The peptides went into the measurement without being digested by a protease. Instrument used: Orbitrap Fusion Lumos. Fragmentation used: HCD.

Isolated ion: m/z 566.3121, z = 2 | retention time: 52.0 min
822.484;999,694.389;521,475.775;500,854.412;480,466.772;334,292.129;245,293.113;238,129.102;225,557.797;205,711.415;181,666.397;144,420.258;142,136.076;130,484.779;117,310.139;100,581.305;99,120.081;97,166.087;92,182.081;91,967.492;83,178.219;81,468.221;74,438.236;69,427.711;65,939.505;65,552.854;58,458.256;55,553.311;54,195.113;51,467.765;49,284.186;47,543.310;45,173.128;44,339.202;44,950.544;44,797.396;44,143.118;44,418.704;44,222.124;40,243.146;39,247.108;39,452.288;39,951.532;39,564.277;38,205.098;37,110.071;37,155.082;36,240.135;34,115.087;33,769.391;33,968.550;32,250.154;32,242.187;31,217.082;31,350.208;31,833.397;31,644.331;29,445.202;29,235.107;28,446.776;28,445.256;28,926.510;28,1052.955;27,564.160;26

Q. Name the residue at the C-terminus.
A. Tyrosine [Y].

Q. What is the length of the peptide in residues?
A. It has 9 residues.

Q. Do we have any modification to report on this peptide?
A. Yes; cyclisation to pyroglutamate on the N-terminus.

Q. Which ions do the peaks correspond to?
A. [(182.081, "y1 +Y"), (310.139, "y2 +Q"), (438.236, "y3 +K"), (468.221, "b4"), (581.305, "b5 +I"), (694.389, "b6 +L"), (822.484, "b7 +K"), (950.544, "b8 +Q"), (475.775, "b8++"), (292.129, "y2-H2O"), (293.113, "y2-NH3"), (564.277, "b5-NH3"), (466.772, "b8-H2O++"), (553.311, "a5"), (666.397, "a6"), (557.797, "precursor-NH3++"), (242.187, "int. LK"), (136.076, "imm. Y")]

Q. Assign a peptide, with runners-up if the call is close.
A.
* [Gln->pyro-Glu]-QEARILKQY (99%)

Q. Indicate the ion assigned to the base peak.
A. The peak at m/z 822.484 is b7: the first 7 residues (QEARILK), charge 1+.

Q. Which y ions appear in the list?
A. y1, y2 and y3.

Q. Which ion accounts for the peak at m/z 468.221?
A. The identity of the m/z 468.221 peak is b4: the first 4 residues (QEAR), charge 1+.